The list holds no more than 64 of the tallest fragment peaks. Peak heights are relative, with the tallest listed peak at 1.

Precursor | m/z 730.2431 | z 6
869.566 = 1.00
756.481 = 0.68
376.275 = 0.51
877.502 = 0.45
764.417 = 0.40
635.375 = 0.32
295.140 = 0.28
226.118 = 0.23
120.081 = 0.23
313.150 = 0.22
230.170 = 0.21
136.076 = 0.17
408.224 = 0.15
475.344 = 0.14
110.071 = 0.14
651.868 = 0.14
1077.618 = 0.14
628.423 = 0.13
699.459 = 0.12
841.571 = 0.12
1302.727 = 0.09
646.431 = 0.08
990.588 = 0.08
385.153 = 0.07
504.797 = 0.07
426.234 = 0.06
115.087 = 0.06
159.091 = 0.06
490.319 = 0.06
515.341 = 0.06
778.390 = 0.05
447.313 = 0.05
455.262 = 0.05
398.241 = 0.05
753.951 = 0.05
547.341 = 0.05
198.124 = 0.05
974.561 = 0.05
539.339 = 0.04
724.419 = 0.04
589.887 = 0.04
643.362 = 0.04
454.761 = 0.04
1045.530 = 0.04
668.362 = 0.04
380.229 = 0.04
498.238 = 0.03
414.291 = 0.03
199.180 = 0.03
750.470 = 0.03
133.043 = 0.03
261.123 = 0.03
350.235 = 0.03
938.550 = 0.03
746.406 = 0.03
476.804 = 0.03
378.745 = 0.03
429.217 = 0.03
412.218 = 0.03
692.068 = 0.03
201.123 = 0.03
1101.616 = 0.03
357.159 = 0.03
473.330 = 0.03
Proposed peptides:
1. (tmt)-LK(tmt)DHLLIPVSNSEMEK(tmt)VDGLLTC(cam)C(cam)SVFINK(tmt) | about even, 60%
Identified fragments:
376.275  y1
120.081  imm(F)
230.170  intact tag
110.071  imm(H)
646.431  b7 2+
490.319  y2
589.887  b6 2+
750.470  y4
133.043  imm(C(cam))
476.804  b4 2+

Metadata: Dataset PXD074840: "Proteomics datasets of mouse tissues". The specimen is from Mus musculus. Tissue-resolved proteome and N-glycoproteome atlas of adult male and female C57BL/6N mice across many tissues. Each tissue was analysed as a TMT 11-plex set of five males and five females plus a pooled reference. Experimental condition: strain: C57BL/6N; sex: male and female mixed in TMT set. Enzyme used for proteolysis: trypsin. Instrument: Orbitrap Exploris 240; fragmentation: HCD.